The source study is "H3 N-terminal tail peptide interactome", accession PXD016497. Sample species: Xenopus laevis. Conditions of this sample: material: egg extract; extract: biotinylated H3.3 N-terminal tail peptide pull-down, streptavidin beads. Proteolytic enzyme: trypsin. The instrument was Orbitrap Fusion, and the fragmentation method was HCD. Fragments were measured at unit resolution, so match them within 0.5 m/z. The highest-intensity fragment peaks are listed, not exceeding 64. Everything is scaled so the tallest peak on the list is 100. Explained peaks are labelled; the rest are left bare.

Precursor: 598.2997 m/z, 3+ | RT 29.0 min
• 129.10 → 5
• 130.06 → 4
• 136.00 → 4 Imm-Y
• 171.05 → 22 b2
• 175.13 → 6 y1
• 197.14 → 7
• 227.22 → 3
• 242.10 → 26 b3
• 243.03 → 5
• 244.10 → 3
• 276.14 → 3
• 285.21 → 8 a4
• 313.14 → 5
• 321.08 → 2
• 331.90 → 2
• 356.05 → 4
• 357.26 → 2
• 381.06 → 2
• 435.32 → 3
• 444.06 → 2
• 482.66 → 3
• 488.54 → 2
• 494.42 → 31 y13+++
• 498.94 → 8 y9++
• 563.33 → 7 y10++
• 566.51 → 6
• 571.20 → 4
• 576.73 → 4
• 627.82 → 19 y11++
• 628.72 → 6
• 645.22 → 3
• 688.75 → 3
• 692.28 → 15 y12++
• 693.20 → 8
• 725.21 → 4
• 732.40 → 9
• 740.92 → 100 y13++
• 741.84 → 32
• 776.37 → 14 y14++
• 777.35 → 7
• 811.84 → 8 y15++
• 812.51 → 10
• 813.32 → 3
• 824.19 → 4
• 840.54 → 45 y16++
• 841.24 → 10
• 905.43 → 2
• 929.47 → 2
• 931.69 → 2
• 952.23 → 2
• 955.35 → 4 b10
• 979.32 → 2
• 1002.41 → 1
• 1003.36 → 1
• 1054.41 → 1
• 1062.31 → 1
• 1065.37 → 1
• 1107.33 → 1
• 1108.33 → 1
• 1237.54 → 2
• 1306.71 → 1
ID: LGAAPEEESAYVTGSRR
Assignment confidence: very strong
Competing matches: none
Calculated mass: 1791.8751 Da | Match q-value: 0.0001 | Species: Xenopus laevis